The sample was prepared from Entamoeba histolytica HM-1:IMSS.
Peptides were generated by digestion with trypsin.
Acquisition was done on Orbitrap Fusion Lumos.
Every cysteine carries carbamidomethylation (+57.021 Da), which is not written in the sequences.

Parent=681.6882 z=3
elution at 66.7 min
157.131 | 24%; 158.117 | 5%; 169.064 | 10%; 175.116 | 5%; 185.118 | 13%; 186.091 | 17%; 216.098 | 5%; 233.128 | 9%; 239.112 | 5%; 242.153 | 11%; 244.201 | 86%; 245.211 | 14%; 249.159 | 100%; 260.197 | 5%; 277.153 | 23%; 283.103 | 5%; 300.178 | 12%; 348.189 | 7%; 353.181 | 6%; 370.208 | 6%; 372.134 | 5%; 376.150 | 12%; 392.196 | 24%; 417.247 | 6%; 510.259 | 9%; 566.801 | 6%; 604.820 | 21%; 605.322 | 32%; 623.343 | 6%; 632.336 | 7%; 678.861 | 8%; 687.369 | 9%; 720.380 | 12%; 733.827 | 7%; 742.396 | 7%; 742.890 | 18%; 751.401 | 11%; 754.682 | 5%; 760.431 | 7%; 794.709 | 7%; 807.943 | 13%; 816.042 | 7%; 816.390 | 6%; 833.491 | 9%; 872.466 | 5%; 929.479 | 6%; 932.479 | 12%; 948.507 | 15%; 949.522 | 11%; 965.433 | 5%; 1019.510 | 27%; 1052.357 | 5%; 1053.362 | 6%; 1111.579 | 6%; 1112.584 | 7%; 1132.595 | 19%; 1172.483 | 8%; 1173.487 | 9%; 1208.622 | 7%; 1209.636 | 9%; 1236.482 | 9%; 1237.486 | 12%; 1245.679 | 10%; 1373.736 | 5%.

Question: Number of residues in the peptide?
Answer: It has 18 residues.

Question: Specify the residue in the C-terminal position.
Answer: Arginine, symbol R.

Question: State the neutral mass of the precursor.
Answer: The expression (m/z − 1.00728) × 3 evaluates to 2042.043 Da.

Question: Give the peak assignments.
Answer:
mz,ion
632.336,y5
760.431,y6 +K
932.479,y8 +GD
1019.510,y9 +S
510.259,y9^2
1132.595,y10 +L
566.801,y10^2
1245.679,y11 +L
623.343,y11^2
1373.736,y12 +Q
687.369,y12^2
751.401,y13^2 +Q
807.943,y14^2 +L
872.466,y15^2 +E
929.479,y16^2 +N
1111.579,b10
678.861,y12-NH3^2
742.396,y13-H2O^2
742.890,y13-NH3^2
283.103,b3-NH3
370.208,internal LQQ
1112.584,b10 isotope

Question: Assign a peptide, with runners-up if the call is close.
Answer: ANNELQQLLSGDKTELNR
Probability: 99%

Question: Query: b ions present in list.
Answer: b10.